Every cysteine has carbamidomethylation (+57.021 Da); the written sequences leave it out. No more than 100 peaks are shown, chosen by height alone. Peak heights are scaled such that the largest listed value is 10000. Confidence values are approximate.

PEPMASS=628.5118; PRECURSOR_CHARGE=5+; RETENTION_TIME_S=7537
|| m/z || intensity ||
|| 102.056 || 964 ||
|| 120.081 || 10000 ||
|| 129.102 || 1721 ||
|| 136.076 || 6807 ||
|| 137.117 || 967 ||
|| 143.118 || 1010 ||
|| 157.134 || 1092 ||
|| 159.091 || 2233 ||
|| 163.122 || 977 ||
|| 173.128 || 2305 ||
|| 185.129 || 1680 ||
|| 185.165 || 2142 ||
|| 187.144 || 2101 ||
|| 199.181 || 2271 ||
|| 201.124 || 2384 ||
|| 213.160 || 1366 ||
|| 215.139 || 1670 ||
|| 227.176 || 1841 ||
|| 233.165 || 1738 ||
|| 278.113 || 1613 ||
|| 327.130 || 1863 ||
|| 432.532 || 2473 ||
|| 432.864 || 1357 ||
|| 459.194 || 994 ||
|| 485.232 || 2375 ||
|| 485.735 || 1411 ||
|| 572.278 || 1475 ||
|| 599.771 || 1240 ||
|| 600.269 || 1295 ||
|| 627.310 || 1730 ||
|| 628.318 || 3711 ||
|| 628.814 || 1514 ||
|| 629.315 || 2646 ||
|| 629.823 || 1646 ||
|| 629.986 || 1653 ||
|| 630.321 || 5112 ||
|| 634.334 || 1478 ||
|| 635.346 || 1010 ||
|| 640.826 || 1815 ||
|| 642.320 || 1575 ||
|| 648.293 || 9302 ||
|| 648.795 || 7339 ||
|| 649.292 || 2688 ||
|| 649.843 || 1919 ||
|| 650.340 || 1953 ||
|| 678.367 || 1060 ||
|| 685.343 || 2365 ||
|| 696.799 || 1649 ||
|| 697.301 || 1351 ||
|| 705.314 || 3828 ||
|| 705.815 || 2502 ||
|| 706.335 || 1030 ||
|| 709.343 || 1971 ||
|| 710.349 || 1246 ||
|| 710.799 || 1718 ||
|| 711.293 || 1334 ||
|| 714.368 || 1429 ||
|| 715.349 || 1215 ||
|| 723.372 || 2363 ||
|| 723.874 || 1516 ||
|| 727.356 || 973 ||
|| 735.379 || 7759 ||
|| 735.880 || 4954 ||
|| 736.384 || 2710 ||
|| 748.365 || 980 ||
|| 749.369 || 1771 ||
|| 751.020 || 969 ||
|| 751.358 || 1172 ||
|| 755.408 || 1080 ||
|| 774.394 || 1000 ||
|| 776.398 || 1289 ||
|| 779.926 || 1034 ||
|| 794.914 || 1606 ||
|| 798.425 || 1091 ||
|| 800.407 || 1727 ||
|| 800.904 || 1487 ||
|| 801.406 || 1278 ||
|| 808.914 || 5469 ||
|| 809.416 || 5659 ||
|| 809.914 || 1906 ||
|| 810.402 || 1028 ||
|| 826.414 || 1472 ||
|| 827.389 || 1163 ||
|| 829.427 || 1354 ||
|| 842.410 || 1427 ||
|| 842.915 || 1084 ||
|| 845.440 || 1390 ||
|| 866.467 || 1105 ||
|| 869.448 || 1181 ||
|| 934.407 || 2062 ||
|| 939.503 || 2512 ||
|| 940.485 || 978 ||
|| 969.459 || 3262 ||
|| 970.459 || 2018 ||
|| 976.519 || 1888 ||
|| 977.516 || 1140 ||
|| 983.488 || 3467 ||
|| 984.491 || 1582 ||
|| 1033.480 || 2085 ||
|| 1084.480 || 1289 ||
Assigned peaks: 572.278 y4, 709.343 y5 +H, 969.459 y7 +PY, 485.232 y7^2, 1084.480 y8 +D, 599.771 y9^2 +N, 648.293 y10^2 +P, 432.532 y10^3, 705.314 y11^2 +N, 642.320 b5, 755.408 b6 +I, 869.448 b7 +N, 983.488 b8 +N, 678.367 b11^2 +PKF, 735.379 b12^2 +N, 808.914 b13^2 +F, 696.799 y11-NH3^2, 800.407 b13-NH3^2, 327.130 internal PND, 634.334 internal PKFNF, 102.056 imm. E, 120.081 imm. F, 136.076 imm. Y, 432.864 y10^3 13C, 485.735 y7^2 13C, 600.269 y9^2 13C, 648.795 y10^2 13C, 649.292 y10^2 13C2, 697.301 y11-NH3^2 13C, 705.815 y11^2 13C, 710.349 y5 13C, 735.880 b12^2 13C, 736.384 b12^2 13C2, 800.904 b13-NH3^2 13C, 801.406 b13-NH3^2 13C2, 809.416 b13^2 13C, 809.914 b13^2 13C2, 970.459 y7 13C, 984.491 b8 13C
Likeliest peptide: IRQN[+0.9840]EINNPKFNFLNPNDPYHAYYR (confidence 70%); alternatively IRQ[+0.9840]NEINNPKFNFLNPNDPYHAYYR (confidence 30%)
Protein: Splicing factor 3A subunit 1 (SF3A1, Q15459)

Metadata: Taxonomy: Homo sapiens. Conditions of this sample: material: FFPE prostate tissue; extract: whole cell protein extract; method: super-SILAC spike-in, SAX fractionation, Q Exactive. The proteins had been digested by trypsin. Dissociation method: HCD.